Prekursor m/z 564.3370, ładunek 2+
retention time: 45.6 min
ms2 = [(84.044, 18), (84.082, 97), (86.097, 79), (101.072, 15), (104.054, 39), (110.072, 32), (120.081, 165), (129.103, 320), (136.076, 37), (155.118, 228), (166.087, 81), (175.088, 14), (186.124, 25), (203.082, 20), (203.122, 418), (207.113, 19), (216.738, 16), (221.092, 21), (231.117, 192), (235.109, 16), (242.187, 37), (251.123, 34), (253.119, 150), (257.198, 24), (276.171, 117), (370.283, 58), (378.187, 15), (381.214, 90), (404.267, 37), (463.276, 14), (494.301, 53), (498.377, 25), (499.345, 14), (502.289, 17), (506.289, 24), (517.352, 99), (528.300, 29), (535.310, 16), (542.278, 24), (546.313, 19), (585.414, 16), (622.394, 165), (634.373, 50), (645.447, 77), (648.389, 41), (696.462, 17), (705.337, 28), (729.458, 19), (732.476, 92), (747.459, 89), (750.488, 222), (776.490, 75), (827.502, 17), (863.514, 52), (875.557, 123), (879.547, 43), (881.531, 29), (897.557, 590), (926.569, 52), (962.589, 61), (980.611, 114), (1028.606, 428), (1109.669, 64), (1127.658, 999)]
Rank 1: VMFKKIKSF (99%)
Formula: C55H90N12O11S
Calculated mass: 1126.6573 Da
Precursor mass error: +1.9 ppm
Share of listed intensity explained: 59%
Cleavages seen: 8 of 8
Protein's organism: Homo sapiens
Observed mass: 1126.659 Da
Order taken from the database: none
Fragment matches: [(166.09, "y1"), (253.12, "y2"), (381.21, "y3"), (494.30, "y4"), (622.39, "y5"), (750.49, "y6"), (897.56, "y7"), (1028.61, "y8"), (231.12, "b2"), (378.19, "b3"), (634.37, "b5"), (747.46, "b6"), (875.56, "b7"), (962.59, "b8"), (235.11, "y2-H2O"), (732.48, "y6-H2O"), (879.55, "y7-H2O"), (729.46, "b6-H2O"), (203.12, "a2"), (242.19, "KI internal"), (257.20, "KK internal"), (276.17, "FK internal"), (370.28, "KKI internal"), (404.27, "FKK internal"), (498.38, "KKIK internal"), (517.35, "FKKI internal"), (535.31, "MFKK internal"), (84.08, "imm(K-NH3)"), (86.10, "imm(L/I)"), (104.05, "imm(M)"), (120.08, "imm(F)")]

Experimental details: The analysed material came from Homo sapiens. Sample conditions: extract: MHC class I immunoprecipitated peptides. The samples were not digested with a protease. The measurements were made on orbitrap.